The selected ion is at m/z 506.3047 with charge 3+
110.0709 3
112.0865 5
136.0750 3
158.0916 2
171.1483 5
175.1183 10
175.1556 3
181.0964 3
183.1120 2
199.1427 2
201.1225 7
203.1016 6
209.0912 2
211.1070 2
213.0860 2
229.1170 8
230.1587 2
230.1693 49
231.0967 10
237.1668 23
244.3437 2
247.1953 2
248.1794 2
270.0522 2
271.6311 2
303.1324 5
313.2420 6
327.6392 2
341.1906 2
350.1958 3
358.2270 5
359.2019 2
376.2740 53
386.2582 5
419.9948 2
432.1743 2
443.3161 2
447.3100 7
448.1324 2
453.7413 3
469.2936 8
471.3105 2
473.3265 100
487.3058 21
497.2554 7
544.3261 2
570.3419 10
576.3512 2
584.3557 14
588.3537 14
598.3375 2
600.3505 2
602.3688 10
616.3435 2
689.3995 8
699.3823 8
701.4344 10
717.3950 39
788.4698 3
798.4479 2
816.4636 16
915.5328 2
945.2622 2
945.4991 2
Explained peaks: int VV-CO = 171.1483 | int VV = 199.1427 | int EV-CO = 201.1225 | int TE-CO = 203.1016 | int EV-H2O = 211.1070 | int TE-H2O = 213.0860 | int EV = 229.1170 | intact tag = 230.1693 | int TE = 231.0967 | y2(2+) = 237.1668 | b4-H2O(2+) = 350.1958 | b4(2+) = 359.2019 | y1 = 376.2740 | b2-H2O = 469.2936 | y2 = 473.3265 | b2 = 487.3058 | b3-H2O = 570.3419 | y3-H2O = 584.3557 | b3 = 588.3537 | y3 = 602.3688 | a4 = 689.3995 | b4-H2O = 699.3823 | y4 = 701.4344 | b4 = 717.3950 | a5 = 788.4698 | b5-H2O = 798.4479 | b5 = 816.4636 | b6 = 915.5328
Rank 1: EK(tmt)TEVVEPK(tmt)
How sure: high, 99%
Other candidates: -
Elemental formula: C62[13C]8H119N13[15N]2O21
Monoisotopic mass: 1515.8914 Da
Mass error: +0.6 ppm
Matched intensity: 80%
Bonds covered: 7 of 8
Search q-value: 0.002
Protein's organism: Chlamydomonas reinhardtii
Neutral mass: 1515.892 Da
Order taken from the database: E1-K2

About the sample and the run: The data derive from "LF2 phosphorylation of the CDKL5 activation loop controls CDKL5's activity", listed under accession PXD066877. The biological material was derived from Chlamydomonas reinhardtii. Conditions of this sample: method: TMT 6-plex, Q Exactive Plus. Proteolytic enzyme: trypsin. Peptides were fragmented with HCD.